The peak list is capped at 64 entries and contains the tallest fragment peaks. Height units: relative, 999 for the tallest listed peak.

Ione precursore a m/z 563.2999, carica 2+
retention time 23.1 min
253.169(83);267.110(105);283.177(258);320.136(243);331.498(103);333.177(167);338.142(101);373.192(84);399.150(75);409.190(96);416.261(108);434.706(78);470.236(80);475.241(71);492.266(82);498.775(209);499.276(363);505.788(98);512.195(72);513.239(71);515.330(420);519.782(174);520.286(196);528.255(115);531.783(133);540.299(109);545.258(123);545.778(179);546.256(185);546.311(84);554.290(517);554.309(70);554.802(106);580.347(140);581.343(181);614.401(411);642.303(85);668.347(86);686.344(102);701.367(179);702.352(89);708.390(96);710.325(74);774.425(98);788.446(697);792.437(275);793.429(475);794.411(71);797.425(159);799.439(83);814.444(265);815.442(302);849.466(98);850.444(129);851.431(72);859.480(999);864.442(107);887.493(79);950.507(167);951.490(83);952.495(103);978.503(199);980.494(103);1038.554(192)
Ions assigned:
416.26 y4
515.33 y5 +V
614.40 y6 +V
788.45 y7 +C(pam)
859.48 y8 +A
498.78 y9^2+ +H
267.11 b2 +EH
338.14 b3 +A
512.20 b4 +C(pam)
710.33 b6 +VV
951.49 b9 +AGL
320.14 b3-H2O
554.29 precursor-H2O^2+
373.19 internal-C(pam)VV
ID: EHAC(pam)VVAGLR
Est. probability: 0.99
Close rivals: none in contention
Modified residues: propionamide on C4 | Molecular formula: C47H80N16O14S | Monoisotopic mass: 1124.5761 Da | Error: +8.2 ppm | Explained intensity: 37% | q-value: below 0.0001 | Protein's organism: Homo sapiens

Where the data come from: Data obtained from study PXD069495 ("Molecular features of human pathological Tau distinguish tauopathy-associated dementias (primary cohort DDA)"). Source species: Homo sapiens. Protein cleavage by trypsin. The instrument used was timsTOF Pro.